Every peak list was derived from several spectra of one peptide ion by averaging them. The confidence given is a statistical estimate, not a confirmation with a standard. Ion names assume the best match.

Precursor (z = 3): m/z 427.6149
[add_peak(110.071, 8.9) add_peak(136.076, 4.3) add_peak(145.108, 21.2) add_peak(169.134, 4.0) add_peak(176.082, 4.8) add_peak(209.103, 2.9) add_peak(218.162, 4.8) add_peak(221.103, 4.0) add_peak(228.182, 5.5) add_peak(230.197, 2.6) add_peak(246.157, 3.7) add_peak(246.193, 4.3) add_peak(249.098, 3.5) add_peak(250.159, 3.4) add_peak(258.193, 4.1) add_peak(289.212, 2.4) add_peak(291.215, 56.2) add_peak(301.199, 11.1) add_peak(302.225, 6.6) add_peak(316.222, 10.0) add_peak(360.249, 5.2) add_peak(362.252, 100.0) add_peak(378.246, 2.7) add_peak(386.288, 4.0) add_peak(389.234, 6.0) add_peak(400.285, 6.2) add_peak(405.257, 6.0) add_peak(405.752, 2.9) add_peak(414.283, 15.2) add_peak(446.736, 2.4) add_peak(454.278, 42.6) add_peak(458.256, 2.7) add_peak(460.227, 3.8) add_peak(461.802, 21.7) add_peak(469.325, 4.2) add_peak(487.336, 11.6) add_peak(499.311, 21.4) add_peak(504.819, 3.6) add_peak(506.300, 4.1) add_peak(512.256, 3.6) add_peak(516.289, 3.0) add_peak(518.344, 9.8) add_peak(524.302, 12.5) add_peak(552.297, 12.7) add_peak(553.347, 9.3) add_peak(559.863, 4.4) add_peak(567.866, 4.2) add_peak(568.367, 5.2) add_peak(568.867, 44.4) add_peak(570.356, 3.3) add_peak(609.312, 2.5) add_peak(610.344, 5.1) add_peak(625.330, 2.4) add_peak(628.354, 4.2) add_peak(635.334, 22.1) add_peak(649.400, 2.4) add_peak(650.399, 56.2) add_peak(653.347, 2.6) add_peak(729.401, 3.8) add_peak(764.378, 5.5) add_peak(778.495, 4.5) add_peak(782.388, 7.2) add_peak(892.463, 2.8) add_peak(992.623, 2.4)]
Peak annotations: 291.215 is y1+; 454.278 is y2+; 553.347 is y3+; 650.399 is y4+; 461.802 is y5++; 518.344 is y6++; 246.157 is b1+; 316.222 is b3++; 414.283 is b5++; 218.162 is a1+; 469.325 is int(K[iTRAQ4plex]PV); 136.076 is imm. Y; 145.108 is intact tag
Ranked matches:
#1 [iTRAQ4plex]-TIK[iTRAQ4plex]PVYK[iTRAQ4plex] (99%)
Modified residues: an iTRAQ 4-plex tag on the N-terminus, an iTRAQ 4-plex tag on K3 and an iTRAQ 4-plex tag on K7; Explained intensity: 39%; Residues whose order the peaks leave open: none

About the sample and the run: Organism: Plasmodium falciparum. Peptide fragmentation: HCD.